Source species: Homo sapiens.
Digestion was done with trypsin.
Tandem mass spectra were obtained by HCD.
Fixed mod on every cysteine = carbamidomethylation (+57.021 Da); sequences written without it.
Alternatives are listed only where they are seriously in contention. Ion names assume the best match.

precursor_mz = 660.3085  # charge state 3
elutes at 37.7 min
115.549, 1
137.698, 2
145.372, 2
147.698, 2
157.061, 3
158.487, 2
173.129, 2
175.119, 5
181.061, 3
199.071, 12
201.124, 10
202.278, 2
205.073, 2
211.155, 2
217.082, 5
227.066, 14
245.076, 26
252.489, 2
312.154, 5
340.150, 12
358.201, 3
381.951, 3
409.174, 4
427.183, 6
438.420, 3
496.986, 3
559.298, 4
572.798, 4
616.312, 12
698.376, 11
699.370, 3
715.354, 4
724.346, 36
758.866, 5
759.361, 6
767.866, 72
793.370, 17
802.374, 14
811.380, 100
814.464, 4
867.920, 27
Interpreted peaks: y1 +R at 175.119, y5(2+) at 358.201, y6 +V at 814.464, y9(2+) +SNE at 572.798, y10(2+) +S at 616.312, y12(2+) +ES at 724.346, y13(2+) +S at 767.866, y14(2+) +S at 811.380, y15(2+) +L at 867.920, b2 +ED at 245.076, y5-NH3 at 698.376, y12-H2O(2+) at 715.354, y13-H2O(2+) at 758.866, y13-NH3(2+) at 759.361, y14-H2O(2+) at 802.374, b2-H2O at 227.066, b3-H2O at 340.150, b4-H2O at 427.183, a2 at 217.082, int LS-CO at 173.129, int LS at 201.124
Best candidate: EDLSSESSSNEVPWTRR, 99%
Modified residues: none; Elemental formula: C81H127N25O33; Calculated monoisotopic mass: 1977.9028 Da; Precursor error: +0.4 ppm; Matched intensity: 83%; Cleavages seen: 9 of 16; Protein: Protein FAM221B (FAM221B, A6H8Z2); Species: Homo sapiens; Order not fixed by the main ion series: E1-D2, E6-S7, S9-E11, P13-R16